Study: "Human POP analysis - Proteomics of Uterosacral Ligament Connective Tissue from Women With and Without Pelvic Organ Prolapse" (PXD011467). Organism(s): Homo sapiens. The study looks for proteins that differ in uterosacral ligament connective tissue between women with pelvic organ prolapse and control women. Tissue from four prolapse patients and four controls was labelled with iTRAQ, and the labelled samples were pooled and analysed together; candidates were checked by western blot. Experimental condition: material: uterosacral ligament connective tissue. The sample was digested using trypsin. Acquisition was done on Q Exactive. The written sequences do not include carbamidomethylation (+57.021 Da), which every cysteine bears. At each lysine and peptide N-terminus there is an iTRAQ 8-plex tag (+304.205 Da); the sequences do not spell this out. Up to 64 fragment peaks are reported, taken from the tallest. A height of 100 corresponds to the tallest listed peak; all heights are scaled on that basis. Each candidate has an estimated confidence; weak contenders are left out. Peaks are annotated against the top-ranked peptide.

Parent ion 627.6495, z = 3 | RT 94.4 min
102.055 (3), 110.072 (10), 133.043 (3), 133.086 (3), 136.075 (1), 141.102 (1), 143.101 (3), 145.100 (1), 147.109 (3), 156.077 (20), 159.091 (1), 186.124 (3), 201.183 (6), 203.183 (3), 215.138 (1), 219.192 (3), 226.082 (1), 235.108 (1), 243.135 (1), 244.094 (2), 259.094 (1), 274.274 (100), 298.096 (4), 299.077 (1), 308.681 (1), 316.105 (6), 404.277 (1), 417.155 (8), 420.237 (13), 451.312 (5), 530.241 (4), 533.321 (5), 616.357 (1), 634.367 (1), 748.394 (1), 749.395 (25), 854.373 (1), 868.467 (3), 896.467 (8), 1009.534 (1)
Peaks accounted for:
156.077,y1
316.105,y2
417.155,y3
530.241,y4
420.237,b1
533.321,b2
634.367,b3
749.395,b4
896.467,b5
1009.534,b6
298.096,y2-18
854.373,y7-18
616.357,b3-18
868.467,a5
215.138,internal LT
226.082,internal EN-18
243.135,internal LE
244.094,internal EN
102.055,immonium E
110.072,immonium H
133.043,immonium C(cam)
Putative peptide: DLTDFLENVLTCH (confident)
Modified residues: only the fixed ones
Monoisotopic mass: 1879.9293 Da
Mass error: -1.4 ppm
Protein's organism: Homo sapiens
Neutral mass: 1879.927 Da
Order not shown by the fragments: E7-V9